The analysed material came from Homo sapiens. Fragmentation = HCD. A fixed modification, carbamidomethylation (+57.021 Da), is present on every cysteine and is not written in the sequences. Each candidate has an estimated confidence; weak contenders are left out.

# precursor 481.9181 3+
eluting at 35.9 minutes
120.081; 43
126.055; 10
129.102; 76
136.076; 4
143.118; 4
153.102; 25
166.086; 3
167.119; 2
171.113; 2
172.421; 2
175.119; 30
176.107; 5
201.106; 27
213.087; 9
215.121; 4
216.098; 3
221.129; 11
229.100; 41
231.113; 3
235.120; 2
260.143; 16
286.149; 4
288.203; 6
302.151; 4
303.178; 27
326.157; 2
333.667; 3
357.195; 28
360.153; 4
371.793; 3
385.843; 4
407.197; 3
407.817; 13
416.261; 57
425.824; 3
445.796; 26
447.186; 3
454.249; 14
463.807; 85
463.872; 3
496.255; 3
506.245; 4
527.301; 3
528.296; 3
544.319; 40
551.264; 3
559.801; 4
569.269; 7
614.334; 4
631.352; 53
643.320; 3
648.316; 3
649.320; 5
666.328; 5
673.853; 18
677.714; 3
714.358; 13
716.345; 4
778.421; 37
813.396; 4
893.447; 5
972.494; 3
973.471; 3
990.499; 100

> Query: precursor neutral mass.
In daltons, 1442.732, from (m/z − 1.00728) × 3.

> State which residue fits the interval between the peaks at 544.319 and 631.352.
The spacing of 87.033 matches serine (S), whose residue mass is 87.032.

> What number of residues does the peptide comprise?
The peptide has 12 residues.

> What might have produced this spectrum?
{"PPMKPDFSQLQR": "98%"}

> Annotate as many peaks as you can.
990.499 (y8), 416.261 (y3), 631.352 (y5), 120.081 (Imm-F), 229.100 (int PM), 544.319 (y4), 778.421 (y6), 175.119 (y1), 357.195 (int PMK), 201.106 (int PM-CO), 303.178 (y2), 673.853 (y11 2+), 260.143 (int MK), 454.249 (b4), 213.087 (int PD), 666.328 (b6), 893.447 (y7), 360.153 (int PDF), 559.801 (y9 2+), 813.396 (b7), 286.149 (y2-NH3), 716.345 (int PMKPDF), 972.494 (y8-H2O), 648.316 (b6-H2O), 333.667 (b6 2+), 973.471 (y8-NH3), 216.098 (int SQ), 407.197 (b7 2+), 447.186 (int PDFS), 326.157 (b3), 167.119 (a2)

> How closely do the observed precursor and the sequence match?
By calculation the m/z is 481.9186, which means an error of -1.1 ppm.

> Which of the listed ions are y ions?
y1, y2, y3, y4, y5, y6, y7, y8, y9 and y11.